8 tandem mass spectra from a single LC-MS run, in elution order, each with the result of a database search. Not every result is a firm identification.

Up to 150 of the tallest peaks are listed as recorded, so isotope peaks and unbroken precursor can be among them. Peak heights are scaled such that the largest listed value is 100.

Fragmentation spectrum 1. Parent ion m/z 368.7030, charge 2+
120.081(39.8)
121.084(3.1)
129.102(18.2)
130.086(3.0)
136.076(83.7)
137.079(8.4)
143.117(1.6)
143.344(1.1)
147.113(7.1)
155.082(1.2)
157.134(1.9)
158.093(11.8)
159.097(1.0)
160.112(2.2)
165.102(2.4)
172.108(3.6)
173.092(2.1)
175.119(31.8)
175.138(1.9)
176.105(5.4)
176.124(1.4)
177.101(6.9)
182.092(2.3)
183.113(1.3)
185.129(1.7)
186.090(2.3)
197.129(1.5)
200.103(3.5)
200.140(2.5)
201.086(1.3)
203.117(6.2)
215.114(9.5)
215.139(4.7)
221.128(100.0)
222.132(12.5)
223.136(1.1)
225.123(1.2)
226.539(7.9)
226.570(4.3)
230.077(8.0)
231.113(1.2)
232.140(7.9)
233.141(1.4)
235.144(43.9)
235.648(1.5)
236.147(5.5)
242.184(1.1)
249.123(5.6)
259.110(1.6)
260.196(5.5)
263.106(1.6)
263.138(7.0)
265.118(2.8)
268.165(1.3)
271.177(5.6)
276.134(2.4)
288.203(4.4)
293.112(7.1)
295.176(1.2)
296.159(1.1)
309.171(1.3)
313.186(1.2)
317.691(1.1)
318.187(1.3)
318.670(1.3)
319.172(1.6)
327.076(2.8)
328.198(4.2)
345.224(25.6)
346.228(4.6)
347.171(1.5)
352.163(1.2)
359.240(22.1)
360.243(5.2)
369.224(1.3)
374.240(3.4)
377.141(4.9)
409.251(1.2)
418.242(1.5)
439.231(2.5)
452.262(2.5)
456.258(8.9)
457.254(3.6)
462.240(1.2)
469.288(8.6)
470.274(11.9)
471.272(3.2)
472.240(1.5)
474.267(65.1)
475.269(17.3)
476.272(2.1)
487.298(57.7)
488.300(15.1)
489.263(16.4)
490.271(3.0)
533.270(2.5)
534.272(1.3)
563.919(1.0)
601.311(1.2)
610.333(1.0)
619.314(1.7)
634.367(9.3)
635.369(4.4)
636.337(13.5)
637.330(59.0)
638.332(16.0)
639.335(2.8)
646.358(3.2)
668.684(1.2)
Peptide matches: not identified
Precursor neutral mass: 735.391 Da

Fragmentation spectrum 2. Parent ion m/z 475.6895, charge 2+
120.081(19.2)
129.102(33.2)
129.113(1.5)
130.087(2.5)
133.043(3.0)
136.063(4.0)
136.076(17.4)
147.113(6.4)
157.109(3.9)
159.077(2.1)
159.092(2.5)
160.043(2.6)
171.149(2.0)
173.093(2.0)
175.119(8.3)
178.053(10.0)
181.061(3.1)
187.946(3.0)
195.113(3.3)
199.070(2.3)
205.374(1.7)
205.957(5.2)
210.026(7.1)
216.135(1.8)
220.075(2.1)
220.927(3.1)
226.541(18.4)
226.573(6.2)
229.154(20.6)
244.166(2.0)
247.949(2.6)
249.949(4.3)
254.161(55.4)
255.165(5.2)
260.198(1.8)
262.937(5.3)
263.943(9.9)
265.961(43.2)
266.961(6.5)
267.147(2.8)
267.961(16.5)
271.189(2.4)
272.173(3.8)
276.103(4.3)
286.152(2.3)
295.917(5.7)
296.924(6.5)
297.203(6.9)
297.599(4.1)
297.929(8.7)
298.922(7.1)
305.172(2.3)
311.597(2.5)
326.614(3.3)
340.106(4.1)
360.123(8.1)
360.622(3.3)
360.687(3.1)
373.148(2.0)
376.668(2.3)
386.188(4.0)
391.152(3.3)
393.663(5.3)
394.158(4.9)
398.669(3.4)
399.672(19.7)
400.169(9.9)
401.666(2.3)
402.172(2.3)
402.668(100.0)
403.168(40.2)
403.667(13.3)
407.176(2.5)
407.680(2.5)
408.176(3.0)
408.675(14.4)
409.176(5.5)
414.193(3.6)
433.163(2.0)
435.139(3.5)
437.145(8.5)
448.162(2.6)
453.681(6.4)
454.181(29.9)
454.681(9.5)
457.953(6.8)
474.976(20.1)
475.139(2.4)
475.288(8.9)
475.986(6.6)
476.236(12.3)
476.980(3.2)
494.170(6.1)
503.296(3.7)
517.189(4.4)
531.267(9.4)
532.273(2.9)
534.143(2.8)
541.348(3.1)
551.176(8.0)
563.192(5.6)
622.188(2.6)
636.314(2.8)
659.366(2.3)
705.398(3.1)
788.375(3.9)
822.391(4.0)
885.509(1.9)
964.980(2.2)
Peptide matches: none found
Precursor neutral mass: 949.364 Da

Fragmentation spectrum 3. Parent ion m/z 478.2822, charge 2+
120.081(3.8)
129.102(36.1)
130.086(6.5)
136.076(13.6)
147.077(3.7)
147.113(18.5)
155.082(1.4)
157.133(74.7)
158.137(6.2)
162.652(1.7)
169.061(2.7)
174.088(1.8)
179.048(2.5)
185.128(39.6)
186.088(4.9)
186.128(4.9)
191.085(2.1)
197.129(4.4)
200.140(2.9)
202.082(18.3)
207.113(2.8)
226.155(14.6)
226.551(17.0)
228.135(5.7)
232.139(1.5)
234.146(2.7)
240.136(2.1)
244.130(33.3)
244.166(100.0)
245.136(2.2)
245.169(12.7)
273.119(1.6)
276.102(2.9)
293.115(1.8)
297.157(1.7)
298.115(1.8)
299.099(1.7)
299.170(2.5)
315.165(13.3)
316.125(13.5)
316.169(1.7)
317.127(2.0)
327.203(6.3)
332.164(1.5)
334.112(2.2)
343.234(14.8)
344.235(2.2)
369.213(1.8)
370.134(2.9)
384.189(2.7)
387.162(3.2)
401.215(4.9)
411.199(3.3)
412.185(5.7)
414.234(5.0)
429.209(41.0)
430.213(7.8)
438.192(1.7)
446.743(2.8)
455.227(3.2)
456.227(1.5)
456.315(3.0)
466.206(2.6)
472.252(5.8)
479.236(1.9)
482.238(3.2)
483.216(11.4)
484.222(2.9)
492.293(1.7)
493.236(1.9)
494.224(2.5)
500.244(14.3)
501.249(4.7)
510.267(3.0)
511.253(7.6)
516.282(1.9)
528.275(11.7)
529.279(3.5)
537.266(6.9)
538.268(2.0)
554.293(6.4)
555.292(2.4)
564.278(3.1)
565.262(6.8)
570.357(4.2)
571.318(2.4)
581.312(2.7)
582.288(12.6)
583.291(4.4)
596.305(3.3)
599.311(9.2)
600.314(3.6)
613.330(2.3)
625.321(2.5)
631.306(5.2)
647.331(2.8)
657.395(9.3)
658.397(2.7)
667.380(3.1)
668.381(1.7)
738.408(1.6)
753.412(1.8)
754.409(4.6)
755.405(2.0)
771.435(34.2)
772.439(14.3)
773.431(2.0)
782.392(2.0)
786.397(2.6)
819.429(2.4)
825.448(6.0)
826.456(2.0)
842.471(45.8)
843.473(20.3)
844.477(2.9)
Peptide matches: unassigned
Precursor neutral mass: 954.550 Da

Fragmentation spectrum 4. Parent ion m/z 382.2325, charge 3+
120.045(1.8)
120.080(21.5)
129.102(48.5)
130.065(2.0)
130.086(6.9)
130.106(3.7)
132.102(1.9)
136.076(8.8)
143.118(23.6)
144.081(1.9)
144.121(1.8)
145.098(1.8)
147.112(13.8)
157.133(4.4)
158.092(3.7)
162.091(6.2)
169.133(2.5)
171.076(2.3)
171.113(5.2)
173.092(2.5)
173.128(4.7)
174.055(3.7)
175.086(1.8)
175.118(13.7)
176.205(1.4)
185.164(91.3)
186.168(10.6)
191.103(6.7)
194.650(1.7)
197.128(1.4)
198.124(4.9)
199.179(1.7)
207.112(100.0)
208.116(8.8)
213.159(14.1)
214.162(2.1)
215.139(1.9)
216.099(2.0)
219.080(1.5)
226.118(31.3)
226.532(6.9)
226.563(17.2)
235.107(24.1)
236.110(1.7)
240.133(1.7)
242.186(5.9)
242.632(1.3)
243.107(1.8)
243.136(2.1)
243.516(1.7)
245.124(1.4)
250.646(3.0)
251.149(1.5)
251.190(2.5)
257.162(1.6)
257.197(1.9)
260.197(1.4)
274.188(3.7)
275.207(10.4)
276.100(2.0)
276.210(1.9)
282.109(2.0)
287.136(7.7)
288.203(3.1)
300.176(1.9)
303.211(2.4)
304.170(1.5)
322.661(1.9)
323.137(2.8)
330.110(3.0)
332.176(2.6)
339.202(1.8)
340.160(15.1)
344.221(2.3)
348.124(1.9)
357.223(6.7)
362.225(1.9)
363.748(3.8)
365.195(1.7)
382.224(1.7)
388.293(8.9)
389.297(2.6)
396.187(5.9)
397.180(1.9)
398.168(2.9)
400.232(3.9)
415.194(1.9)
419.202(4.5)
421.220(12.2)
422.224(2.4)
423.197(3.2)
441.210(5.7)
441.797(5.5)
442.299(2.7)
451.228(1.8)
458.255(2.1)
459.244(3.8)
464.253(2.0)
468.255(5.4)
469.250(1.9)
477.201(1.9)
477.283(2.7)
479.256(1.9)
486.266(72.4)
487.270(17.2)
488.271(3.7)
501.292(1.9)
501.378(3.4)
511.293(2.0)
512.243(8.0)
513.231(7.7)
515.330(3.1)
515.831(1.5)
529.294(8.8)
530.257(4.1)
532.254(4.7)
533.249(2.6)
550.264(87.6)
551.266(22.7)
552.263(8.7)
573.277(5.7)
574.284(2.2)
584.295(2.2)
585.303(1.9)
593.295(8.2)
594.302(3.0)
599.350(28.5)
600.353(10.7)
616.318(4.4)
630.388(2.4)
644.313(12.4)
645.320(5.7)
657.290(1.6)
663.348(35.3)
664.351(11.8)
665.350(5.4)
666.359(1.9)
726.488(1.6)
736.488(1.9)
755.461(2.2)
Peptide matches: unidentified
Precursor neutral mass: 1143.676 Da

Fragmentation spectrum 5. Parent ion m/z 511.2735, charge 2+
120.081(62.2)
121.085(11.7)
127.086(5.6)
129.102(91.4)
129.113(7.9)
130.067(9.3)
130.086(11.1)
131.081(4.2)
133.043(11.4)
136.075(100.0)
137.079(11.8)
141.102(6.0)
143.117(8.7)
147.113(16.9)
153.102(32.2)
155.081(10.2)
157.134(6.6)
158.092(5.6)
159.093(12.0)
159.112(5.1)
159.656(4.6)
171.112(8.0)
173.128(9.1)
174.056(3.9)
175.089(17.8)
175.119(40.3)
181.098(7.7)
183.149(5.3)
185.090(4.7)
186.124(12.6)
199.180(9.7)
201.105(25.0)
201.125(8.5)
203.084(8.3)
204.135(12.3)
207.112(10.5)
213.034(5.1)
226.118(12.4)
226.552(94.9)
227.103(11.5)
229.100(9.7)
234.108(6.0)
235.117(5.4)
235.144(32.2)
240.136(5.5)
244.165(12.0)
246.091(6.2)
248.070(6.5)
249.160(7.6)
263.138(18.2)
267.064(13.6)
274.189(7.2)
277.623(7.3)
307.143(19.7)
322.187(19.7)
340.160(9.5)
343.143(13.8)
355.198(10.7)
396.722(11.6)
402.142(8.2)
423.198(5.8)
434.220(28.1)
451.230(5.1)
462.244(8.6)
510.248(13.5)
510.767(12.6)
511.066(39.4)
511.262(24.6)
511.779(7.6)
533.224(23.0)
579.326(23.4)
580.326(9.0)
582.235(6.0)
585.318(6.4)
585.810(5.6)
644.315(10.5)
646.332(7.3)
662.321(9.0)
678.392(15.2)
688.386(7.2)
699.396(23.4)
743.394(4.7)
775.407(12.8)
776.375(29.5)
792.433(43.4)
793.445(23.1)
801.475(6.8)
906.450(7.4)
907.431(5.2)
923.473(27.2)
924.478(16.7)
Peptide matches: unassigned
Precursor neutral mass: 1020.532 Da

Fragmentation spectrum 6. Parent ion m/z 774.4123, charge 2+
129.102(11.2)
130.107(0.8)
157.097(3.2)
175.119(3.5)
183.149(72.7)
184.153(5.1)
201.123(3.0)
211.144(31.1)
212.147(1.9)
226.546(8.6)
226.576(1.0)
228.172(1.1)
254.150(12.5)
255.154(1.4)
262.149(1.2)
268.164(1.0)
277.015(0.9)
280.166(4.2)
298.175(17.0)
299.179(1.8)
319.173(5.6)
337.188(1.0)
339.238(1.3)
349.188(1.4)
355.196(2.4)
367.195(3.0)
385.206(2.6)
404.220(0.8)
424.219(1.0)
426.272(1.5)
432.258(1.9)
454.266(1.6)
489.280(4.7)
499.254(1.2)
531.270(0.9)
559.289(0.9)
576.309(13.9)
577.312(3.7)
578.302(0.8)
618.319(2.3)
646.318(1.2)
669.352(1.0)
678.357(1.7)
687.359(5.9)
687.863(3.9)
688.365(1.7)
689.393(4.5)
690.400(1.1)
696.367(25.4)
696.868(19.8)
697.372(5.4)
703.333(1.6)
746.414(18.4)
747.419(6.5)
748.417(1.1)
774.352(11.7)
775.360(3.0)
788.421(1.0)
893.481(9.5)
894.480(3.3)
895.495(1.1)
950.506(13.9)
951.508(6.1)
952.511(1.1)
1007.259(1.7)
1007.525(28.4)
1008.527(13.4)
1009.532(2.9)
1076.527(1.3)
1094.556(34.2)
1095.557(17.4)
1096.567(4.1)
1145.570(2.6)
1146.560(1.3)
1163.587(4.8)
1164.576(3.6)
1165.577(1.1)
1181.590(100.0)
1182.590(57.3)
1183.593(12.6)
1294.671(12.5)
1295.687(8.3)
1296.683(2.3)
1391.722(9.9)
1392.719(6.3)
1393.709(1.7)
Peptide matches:
1) [Acetyl]-ANLLQNYKEEKR - 0.40
Precursor neutral mass: 1546.810 Da
Peak assignments: [(175.119, "y1"), (432.258, "y3"), (689.393, "y5"), (1094.556, "y8"), (454.266, "b4"), (696.367, "b6"), (687.359, "b11^2"), (678.357, "b6-H2O"), (426.272, "a4"), (687.863, "b11^2 isotope"), (688.365, "b11^2 2nd isotope"), (690.400, "y5 isotope"), (697.372, "b6 isotope"), (1095.557, "y8 isotope"), (1096.567, "y8 2nd isotope")]

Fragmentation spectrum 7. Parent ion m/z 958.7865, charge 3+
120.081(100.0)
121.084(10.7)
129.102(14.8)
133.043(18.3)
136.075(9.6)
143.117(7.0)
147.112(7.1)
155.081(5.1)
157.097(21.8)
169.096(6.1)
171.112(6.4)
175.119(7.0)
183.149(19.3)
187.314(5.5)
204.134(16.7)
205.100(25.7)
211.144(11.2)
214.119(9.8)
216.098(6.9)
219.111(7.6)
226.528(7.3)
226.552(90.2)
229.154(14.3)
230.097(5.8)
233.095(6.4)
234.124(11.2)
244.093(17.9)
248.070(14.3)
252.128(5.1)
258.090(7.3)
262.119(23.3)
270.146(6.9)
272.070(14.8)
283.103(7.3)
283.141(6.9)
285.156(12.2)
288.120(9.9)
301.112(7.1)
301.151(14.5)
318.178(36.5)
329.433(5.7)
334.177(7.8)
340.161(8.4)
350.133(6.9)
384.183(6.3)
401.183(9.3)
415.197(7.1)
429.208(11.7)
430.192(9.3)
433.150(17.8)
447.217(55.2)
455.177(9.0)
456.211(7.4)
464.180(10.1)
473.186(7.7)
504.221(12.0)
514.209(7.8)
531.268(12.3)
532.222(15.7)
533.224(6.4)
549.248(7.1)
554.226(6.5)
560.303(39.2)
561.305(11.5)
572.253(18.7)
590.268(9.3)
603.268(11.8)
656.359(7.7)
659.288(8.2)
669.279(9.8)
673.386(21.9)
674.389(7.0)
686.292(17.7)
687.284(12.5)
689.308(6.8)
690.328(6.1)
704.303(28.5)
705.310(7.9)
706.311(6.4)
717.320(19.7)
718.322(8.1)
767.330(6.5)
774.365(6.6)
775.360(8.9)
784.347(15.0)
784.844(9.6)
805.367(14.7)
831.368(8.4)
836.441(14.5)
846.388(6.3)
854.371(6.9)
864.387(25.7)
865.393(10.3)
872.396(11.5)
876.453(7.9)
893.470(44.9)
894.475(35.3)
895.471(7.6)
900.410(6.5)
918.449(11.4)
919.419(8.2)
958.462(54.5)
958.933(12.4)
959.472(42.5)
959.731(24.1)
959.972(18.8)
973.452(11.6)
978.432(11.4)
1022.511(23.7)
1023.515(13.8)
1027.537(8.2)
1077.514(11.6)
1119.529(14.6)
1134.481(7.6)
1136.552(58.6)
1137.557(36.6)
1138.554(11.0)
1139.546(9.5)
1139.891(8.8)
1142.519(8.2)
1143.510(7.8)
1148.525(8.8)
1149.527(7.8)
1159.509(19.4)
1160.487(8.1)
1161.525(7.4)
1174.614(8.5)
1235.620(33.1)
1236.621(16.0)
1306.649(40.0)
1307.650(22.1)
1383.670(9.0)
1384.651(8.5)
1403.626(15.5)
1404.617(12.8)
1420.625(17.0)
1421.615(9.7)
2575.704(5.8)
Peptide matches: no confident match
Precursor neutral mass: 2873.338 Da

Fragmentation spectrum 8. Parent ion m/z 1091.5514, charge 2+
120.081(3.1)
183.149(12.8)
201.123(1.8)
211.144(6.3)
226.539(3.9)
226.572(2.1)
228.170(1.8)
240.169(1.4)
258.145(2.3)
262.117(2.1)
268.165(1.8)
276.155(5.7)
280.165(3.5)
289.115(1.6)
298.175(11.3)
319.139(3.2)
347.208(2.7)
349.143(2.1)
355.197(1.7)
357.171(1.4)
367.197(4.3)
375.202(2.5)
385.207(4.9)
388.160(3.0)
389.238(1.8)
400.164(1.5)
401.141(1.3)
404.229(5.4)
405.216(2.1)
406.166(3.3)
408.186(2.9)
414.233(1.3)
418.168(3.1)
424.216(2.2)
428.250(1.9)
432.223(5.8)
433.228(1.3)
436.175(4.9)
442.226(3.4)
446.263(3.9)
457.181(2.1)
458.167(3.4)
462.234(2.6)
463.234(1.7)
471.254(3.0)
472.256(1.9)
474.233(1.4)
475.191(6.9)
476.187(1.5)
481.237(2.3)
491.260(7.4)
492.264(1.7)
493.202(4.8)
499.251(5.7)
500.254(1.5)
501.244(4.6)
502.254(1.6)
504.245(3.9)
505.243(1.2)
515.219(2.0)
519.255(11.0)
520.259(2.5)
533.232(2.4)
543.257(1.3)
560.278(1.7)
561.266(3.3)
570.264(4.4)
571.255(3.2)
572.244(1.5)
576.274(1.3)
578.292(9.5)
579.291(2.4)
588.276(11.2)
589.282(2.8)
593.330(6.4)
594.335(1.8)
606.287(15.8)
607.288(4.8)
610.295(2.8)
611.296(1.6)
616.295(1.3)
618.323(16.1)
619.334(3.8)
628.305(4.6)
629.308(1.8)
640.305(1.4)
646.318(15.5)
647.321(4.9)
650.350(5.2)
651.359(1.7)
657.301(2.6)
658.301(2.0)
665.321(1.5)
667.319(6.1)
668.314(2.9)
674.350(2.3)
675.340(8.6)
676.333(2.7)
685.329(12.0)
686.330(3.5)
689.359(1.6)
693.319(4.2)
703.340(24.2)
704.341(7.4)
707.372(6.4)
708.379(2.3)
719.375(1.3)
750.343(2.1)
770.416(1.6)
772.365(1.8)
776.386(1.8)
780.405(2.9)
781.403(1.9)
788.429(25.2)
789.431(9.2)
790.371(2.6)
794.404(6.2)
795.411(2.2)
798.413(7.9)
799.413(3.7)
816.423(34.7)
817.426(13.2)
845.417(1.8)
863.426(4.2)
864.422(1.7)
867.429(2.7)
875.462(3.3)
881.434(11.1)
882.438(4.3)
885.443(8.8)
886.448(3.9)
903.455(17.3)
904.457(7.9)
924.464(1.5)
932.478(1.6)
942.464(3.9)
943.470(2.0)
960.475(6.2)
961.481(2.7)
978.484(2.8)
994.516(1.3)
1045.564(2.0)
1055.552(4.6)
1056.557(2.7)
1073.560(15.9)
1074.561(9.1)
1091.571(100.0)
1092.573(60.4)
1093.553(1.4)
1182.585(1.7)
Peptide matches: no confident match
Precursor neutral mass: 2181.088 Da

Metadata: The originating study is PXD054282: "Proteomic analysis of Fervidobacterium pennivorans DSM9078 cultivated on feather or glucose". Sample organism: Fervidobacterium pennivorans DSM 9078. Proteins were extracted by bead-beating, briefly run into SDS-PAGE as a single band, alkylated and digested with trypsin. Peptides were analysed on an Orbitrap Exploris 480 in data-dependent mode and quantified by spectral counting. Experimental condition: strain: DSM 9078; genome: CP003260. The protein sample was treated with trypsin for digestion. MS/MS acquired on Orbitrap Exploris 480.